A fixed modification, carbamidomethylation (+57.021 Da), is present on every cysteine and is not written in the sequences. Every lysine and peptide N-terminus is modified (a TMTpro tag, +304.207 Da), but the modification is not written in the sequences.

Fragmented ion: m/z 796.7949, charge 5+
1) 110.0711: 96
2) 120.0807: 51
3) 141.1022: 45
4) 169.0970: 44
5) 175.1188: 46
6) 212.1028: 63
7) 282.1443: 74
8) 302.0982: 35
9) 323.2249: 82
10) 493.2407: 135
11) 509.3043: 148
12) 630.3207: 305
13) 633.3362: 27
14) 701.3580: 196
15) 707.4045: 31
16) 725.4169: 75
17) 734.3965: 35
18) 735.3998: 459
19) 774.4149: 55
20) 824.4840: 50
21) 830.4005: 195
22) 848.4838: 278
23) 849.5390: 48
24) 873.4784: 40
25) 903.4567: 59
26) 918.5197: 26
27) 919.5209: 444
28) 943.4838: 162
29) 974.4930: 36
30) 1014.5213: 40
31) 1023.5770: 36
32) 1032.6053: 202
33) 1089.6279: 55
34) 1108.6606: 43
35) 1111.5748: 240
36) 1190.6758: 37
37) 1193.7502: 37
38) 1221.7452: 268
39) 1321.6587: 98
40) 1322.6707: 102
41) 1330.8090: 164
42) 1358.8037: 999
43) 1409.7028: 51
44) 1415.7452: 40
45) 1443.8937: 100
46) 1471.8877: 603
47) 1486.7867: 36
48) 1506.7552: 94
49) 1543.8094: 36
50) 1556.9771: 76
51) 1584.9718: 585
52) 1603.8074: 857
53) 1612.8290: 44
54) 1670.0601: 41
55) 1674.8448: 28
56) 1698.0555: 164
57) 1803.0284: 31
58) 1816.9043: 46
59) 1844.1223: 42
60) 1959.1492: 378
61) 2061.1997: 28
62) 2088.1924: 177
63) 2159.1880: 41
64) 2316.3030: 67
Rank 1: GFPELALGTQDAGSEGAADDVAPPSPNPALEAPTQER (0.99)
Modified residues: only the fixed ones | Formula: C165[13C]7H268N44[15N]2O62 | Error: -0.7 ppm | Matched intensity: 50% | Bonds covered: 19 of 36 | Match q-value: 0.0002 | Measured neutral mass: 3978.938 Da | Order not shown by the fragments: G1-F2, P3-E4, Q10-V21, P26-N27, P33-E36
What each peak is:
m/z 175.1188: y1 +R
m/z 630.3207: y5
m/z 701.3580: y6 +A
m/z 830.4005: y7 +E
m/z 943.4838: y8 +L
m/z 1014.5213: y9 +A
m/z 1111.5748: y10 +P
m/z 1322.6707: y12 +PN
m/z 1409.7028: y13 +S
m/z 1506.7552: y14 +P
m/z 1603.8074: y15 +P
m/z 1674.8448: y16 +A
m/z 509.3043: b2 +GF
m/z 735.3998: b4 +PE
m/z 848.4838: b5 +L
m/z 919.5209: b6 +A
m/z 1032.6053: b7 +L
m/z 1089.6279: b8 +G
m/z 1190.6758: b9 +T
m/z 1415.7452: b11-H2O
m/z 1486.7867: b12-H2O
m/z 1543.8094: b13-H2O
m/z 1816.9043: b16-H2O
m/z 707.4045: a4
m/z 141.1022: int. AP-CO
m/z 169.0970: int. AP
m/z 212.1028: int. PN
m/z 282.1443: int. PPS
m/z 302.0982: int. ADD
m/z 493.2407: int. PPSPN
m/z 120.0807: imm(F)

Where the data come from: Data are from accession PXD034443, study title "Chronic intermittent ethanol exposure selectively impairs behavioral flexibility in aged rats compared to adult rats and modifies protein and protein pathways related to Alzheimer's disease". The sample analysed here came from Rattus norvegicus. Proteolytic enzyme: trypsin. Analysis was carried out on Q Exactive HF.